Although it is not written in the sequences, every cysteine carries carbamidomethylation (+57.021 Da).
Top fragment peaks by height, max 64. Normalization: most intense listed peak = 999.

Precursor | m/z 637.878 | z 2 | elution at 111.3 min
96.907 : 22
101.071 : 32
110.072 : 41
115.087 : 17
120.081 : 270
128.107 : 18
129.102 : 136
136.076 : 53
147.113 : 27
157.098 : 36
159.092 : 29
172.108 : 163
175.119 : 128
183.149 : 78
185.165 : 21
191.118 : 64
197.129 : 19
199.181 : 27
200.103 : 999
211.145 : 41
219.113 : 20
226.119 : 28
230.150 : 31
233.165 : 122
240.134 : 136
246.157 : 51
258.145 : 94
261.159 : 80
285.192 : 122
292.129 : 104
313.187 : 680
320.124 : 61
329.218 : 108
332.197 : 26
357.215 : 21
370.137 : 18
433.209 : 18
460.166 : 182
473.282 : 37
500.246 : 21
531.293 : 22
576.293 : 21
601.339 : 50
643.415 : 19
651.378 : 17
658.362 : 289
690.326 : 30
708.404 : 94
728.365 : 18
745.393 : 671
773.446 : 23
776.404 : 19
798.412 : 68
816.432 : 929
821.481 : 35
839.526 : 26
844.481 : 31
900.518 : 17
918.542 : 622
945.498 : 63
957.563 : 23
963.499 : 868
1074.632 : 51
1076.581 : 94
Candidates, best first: {"VTGVPLGYLLSR": "99%"}
Mods: none; Chemical formula: C59H99N15O16; Calculated monoisotopic mass: 1273.7394 Da; Intensity explained: 17%; From protein: DNA polymerase delta catalytic subunit (Pold1, O54747); Location: 534-545; Species: Rattus norvegicus; Stretches of unproven order: V1-T2, Y8-L9, L10-S11
Matched peaks: y8 918.542; b3-H2O 240.134; y1 175.119; a4 329.218; b3 258.145; y6 708.404; imm Y 136.076; y10 1074.632; y7 821.481; a3 230.150; b4 357.215; y5 651.378; b9 900.518

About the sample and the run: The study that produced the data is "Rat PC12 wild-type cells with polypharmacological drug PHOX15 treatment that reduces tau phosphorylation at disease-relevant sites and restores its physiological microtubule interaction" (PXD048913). Species of origin: Rattus norvegicus. Protease used: trypsin. Note that the instrument was Q Exactive.